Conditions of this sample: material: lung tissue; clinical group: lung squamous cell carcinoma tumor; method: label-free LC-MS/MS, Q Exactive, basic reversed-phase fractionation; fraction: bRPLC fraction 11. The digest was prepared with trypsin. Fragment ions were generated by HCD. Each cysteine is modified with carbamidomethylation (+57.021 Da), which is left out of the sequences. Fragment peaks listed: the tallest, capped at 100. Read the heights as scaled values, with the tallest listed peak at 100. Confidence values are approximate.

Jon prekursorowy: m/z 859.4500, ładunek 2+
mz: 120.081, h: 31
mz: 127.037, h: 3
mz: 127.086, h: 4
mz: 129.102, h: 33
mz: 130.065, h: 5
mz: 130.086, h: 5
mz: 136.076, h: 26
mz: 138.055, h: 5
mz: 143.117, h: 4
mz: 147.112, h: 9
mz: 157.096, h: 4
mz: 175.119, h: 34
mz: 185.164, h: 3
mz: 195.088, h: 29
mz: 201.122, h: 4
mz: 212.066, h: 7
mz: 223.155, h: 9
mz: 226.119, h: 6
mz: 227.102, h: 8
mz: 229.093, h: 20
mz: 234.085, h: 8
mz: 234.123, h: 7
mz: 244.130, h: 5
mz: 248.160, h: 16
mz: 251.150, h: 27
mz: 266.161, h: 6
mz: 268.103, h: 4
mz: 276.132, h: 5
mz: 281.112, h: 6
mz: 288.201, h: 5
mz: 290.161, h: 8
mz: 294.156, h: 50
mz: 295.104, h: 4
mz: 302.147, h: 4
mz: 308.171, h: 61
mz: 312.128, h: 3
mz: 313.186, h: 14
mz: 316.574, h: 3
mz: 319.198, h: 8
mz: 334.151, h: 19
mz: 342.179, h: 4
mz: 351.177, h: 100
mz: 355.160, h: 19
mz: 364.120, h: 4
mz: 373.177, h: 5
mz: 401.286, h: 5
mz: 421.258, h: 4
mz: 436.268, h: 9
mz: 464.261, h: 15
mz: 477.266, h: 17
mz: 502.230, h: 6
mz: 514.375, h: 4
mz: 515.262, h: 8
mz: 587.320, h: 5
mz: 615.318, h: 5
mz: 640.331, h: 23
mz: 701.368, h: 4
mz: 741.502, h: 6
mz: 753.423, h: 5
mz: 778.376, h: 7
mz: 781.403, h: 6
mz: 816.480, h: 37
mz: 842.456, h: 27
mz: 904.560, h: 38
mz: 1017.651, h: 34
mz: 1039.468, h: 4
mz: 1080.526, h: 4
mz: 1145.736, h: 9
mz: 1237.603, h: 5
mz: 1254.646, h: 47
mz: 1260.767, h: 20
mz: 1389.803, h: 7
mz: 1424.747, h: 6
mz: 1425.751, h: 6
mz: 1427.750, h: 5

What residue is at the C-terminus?
Lysine, i.e. K.

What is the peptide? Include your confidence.
[Carbamyl]-LHGLPEQFLYGTATK [firm]

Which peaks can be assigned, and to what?
ion	m/z
imm(F)	120.081
a1	129.102
y1-NH3	130.086
imm(Y)	136.076
y1	147.112
b1	157.096
internal HG	195.088
internal PE	227.102
y2	248.160
a2	266.161
internal QF	276.132
b2	294.156
internal HGL	308.171
y3	319.198
b3	351.177
internal PEQ	355.160
a4	436.268
b4	464.261
y5	477.266
internal PEQF	502.230
y6	640.331
internal PEQFLY	778.376
y14++	781.403
y11-NH3	1237.603
y11	1254.646
y13	1424.747
y13 M+1	1425.751